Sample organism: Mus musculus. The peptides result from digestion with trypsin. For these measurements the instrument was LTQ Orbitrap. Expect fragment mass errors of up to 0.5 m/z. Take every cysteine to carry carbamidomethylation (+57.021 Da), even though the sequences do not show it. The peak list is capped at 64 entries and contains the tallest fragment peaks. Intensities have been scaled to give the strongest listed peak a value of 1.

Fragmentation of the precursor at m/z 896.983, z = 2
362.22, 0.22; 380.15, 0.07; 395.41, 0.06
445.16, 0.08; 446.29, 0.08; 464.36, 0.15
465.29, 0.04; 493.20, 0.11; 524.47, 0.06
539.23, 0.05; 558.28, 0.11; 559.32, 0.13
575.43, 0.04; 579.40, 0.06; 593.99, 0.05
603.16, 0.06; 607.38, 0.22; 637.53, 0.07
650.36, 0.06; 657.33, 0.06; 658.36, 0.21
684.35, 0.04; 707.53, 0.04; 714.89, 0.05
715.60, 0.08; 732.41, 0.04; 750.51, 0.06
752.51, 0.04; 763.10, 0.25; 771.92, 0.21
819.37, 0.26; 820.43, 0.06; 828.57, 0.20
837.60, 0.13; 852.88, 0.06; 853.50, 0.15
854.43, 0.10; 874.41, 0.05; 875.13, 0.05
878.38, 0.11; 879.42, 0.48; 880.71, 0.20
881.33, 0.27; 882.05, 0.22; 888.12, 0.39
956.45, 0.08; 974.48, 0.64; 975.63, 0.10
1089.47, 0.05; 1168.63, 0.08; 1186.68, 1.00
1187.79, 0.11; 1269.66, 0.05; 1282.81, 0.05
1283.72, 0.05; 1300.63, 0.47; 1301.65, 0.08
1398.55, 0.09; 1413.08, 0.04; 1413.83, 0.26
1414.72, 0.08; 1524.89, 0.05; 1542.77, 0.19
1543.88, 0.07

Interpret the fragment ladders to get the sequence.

The precursor at m/z 896.983, charge 2+, has a neutral mass of 1791.951 Da.

y series | from C-terminus | start H2O + H+ (19.018):
y? 395.41: +376.39 = residues left unassigned
y? 524.47: +129.06 = E
y? 637.53: +113.06 = L/I
y? 750.51: +112.98 = L/I
y? 837.60: +87.09 = S
y? 974.48: +136.88 = H
y? 1089.47: +114.99 = D
y? 1186.68: +97.21 = P
y? 1300.63: +113.95 = N
y? 1413.83: +113.20 = L/I
y? 1542.77: +128.94 = E
End of the y ladder to MH+: 250.19 = a gap, perhaps H + L/I, or S + Y

b series, read from the N-terminus, starting from a proton (1.007):
b? 380.15: +379.14 = residues left unassigned
b? 493.20: +113.05 = L/I
b? 607.38: +114.18 = N
b? 819.37: +211.99 = a gap, perhaps D + P, or L/I + V
b? 956.45: +137.08 = H
b? 1269.66: +313.21 = residues left unassigned
b? 1398.55: +128.89 = E
Taking water and the last b ion from MH+ leaves 376.40 = residues left unassigned

Combined: [250.19]ELNPDHSLLE[376.39]. These steps give only the mass of each gap. L = Leu or Ile.

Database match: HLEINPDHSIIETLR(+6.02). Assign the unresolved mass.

250.19 = HL (calculated 250.143)
376.39 = TLR(+6.02) (calculated 376.253)
Its calculated mass is 1791.957 Da, and the precursor gives 1791.951.

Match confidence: 99%
Ions assigned: 362.22 [b_3-H2O], 380.15 [b_3], 395.41 [y_3], 493.20 [b_4], 524.47 [y_4], 579.40 [a_5], 593.99 [y_10 2+], 607.38 [b_5], 637.53 [y_5], 707.53 [y_12 2+], 732.41 [y_6-H2O], 750.51 [y_6], 763.10 [y_13-H2O 2+], 771.92 [y_13 2+], 819.37 [b_7], 828.57 [y_14 2+], 837.60 [y_7], 888.12 [p-H2O 2+], 956.45 [b_8], 974.48 [y_8], 975.63 [y_8 M+1], 1089.47 [y_9], 1168.63 [y_10-H2O], 1186.68 [y_10], 1187.79 [y_10 M+1], 1269.66 [b_11], 1282.81 [y_11-H2O], 1300.63 [y_11], 1301.65 [y_11 M+1], 1398.55 [b_12], 1413.83 [y_12], 1414.72 [y_12 M+1], 1524.89 [y_13-H2O], 1542.77 [y_13], 1543.88 [y_13 M+1]